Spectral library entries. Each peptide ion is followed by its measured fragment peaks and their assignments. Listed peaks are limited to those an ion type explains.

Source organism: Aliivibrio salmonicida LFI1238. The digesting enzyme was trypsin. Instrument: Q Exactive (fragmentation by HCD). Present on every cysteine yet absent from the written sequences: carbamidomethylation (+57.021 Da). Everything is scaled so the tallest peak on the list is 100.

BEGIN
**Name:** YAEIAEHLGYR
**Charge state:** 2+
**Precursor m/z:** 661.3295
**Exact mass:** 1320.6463
| Peak m/z | I | ion |
| --- | --- | --- |
| 102.055 | 16 | immonium E |
| 110.072 | 26 | immonium H |
| 136.076 | 100 | immonium Y |
| 173.092 | 6 | internal-AE-CO |
| 175.119 | 24 | y(1) |
| 185.129 | 6 | internal-IA |
| 201.087 | 22 | internal-AE |
| 207.113 | 87 | a(2) |
| 215.139 | 18 | internal-EI-CO |
| 235.108 | 87 | b(2) |
| 243.134 | 6 | internal-EI |
| 249.098 | 5 | internal-EH-H2O |
| 251.150 | 6 | internal-HL |
| 267.109 | 6 | internal-EH |
| 314.170 | 8 | internal-AEI |
| 323.177 | 10 | y(5) 2+ |
| 338.183 | 5 | y(2) |
| 364.150 | 52 | b(3) |
| 395.204 | 29 | y(3) |
| 423.216 | 8 | y(7) 2+ |
| 479.758 | 11 | y(8) 2+ |
| 508.288 | 21 | y(4) |
| 535.274 | 8 | y(9)-H2O 2+ |
| 544.281 | 8 | y(9) 2+ |
| 579.799 | 13 | y(10) 2+ |
| 645.346 | 34 | y(5) |
| 774.387 | 26 | y(6) |
| 845.426 | 57 | y(7) |
| 958.510 | 18 | y(8) |
| 1087.552 | 17 | y(9) |
END
Conf.: 99%